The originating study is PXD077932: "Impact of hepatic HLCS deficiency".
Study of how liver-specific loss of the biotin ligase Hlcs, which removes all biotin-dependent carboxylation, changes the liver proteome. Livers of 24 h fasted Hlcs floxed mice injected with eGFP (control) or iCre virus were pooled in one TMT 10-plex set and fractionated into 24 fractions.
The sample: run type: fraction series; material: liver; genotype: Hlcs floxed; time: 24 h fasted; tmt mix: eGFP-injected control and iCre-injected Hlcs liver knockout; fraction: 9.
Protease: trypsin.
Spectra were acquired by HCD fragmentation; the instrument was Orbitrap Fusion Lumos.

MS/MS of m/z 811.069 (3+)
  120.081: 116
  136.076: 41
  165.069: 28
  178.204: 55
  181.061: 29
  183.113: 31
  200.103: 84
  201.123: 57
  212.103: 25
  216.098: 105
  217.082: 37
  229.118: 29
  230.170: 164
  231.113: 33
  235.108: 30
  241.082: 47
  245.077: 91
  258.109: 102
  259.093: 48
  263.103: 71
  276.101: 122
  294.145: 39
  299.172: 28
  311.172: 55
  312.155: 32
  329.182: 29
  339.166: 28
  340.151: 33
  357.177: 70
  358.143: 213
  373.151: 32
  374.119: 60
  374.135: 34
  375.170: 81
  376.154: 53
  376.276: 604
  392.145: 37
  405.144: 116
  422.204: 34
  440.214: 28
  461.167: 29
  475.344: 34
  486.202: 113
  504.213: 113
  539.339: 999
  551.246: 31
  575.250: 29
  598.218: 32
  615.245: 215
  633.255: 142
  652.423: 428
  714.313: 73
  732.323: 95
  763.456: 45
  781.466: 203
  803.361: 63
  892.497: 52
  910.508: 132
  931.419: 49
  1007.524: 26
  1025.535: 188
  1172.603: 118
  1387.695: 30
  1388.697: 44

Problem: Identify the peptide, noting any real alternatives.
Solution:
  EVM(ox)QEVAQLSQFDEELYK(tmt) [0.99]

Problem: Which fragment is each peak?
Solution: [(120.081, "imm. F"), (136.076, "imm. Y"), (200.103, "AQ internal"), (201.123, "a2"), (216.098, "SQ internal"), (217.082, "DE-CO internal"), (229.118, "b2"), (230.170, "cleaved tag"), (235.108, "FD-CO internal"), (241.082, "EE-H2O internal"), (245.077, "DE internal"), (258.109, "QE internal"), (259.093, "EE internal"), (263.103, "FD internal"), (276.101, "M(ox)Q internal"), (299.172, "VAQ internal"), (311.172, "QLS-H2O internal"), (312.155, "b3-CH4SO"), (329.182, "QLS internal"), (339.166, "QEV-H2O internal"), (357.177, "QEV internal"), (358.143, "b3-H2O"), (374.119, "DEE internal"), (374.135, "FDE-H2O internal"), (375.170, "VM(ox)Q internal"), (376.154, "b3"), (376.276, "y1"), (392.145, "FDE internal"), (405.144, "M(ox)QE internal"), (440.214, "b4-CH4SO"), (486.202, "b4-H2O"), (504.213, "b4"), (539.339, "y2"), (615.245, "b5-H2O"), (633.255, "b5"), (652.423, "y3"), (714.313, "b6-H2O"), (732.323, "b6"), (763.456, "y4-H2O"), (781.466, "y4"), (803.361, "b7"), (892.497, "y5-H2O"), (910.508, "y5"), (931.419, "b8"), (1007.524, "y6-H2O"), (1025.535, "y6"), (1172.603, "y7"), (1387.695, "y9"), (1388.697, "y9+i")]

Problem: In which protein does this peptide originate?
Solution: Serine--tRNA ligase, cytoplasmic (Sars1, P26638), residues 232 to 249.